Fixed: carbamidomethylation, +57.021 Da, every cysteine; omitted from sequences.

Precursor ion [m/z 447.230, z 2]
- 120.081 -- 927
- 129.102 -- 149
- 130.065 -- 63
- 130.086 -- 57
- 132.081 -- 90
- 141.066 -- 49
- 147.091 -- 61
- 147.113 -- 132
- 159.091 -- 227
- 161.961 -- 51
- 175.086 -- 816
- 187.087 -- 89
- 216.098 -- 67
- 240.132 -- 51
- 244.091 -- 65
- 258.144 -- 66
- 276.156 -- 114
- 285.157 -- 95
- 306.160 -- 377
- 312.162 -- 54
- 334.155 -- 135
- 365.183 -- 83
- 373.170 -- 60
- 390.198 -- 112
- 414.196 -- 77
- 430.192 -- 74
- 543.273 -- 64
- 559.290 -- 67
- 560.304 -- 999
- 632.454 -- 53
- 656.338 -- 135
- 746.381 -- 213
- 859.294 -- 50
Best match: FWLGNEK 99%
Mods: none | Elemental formula: C43H60N10O11 | Theoretical neutral mass: 892.4443 Da | Matched intensity: 72% | Bonds covered: 5 of 6 | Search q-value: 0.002 | From protein: Fibrinogen gamma chain (FGG, P02679) | Position in protein: 252-258 | Taxon: Homo sapiens | Neutral mass: 892.445 Da | Peptide ends: one end was not made by the enzyme
Peak identities:
| m/z | ion |
|---|---|
| 560.304 | y5 |
| 120.081 | F immonium |
| 306.160 | a2 |
| 159.091 | W immonium |
| 746.381 | y6 |
| 129.102 | y1-H2O |
| 334.155 | b2 |
| 147.113 | y1 |
| 276.156 | y2 |
| 390.198 | y3 |
| 285.157 | int LGN |
| 365.183 | y6-NH3++ |
| 414.196 | int LGNE |
| 430.192 | y4-NH3 |
| 216.098 | int NE-CO |
| 258.144 | y2-H2O |
| 244.091 | int NE |
| 543.273 | y5-NH3 |
| 373.170 | y3-NH3 |
| 130.086 | y1-NH3 |

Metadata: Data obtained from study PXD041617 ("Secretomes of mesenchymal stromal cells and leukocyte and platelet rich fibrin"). Sample species: Homo sapiens. Digestion of the proteins employed trypsin. Instrument = LTQ Orbitrap Elite; fragmentation = HCD.